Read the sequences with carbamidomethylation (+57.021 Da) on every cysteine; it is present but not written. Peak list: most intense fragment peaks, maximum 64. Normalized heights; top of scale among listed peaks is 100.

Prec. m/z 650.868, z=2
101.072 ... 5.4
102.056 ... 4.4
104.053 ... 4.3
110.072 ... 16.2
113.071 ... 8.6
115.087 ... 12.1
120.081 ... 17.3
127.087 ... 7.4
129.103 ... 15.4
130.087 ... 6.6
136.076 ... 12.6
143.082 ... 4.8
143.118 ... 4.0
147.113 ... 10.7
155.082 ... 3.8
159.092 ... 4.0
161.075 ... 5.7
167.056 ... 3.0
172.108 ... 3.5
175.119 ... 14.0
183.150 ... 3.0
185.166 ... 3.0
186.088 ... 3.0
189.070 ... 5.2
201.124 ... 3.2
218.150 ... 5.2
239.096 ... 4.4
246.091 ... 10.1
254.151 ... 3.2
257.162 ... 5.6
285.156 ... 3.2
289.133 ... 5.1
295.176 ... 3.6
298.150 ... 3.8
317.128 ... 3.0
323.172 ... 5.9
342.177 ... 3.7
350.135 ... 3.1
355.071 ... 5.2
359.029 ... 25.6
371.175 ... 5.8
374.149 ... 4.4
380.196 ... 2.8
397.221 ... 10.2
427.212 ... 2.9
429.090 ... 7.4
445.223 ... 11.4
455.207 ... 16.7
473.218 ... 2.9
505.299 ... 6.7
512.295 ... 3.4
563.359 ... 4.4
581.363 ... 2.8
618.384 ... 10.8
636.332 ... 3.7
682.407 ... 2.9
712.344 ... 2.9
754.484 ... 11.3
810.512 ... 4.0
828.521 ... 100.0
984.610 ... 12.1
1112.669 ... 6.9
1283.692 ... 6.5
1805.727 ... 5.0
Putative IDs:
  GMGAGVPILGTVTK	99%
Mods: none; Chemical formula: C57H101N15O17S; Intensity explained: 50%; Bonds covered: 8 of 13; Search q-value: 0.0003
Fragment ions: immonium M (104.053) | y(1)-H2O (129.103) | y(1)-NH3 (130.087) | y(1) (147.113) | a(2) (161.075) | int. GAG (186.088) | b(2) (189.070) | int. TV (201.124) | b(3) (246.091) | int. GVP (254.151) | int. GAGV (285.156) | a(4) (289.133) | b(4) (317.128) | b(5) (374.149) | a(6) (445.223) | b(6)-H2O (455.207) | b(6) (473.218) | y(5) (505.299) | int. PILGTV (581.363) | y(6) (618.384) | y(8)-H2O (810.512) | y(8) (828.521) | y(10) (984.610) | y(12) (1112.669)

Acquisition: This sample is of Enterobacter cloacae origin. Proteins were subjected to digestion with trypsin. MS used: Q Exactive Plus. Fragment m/z values are singly charged equivalents where a charge could be assigned, and as recorded otherwise.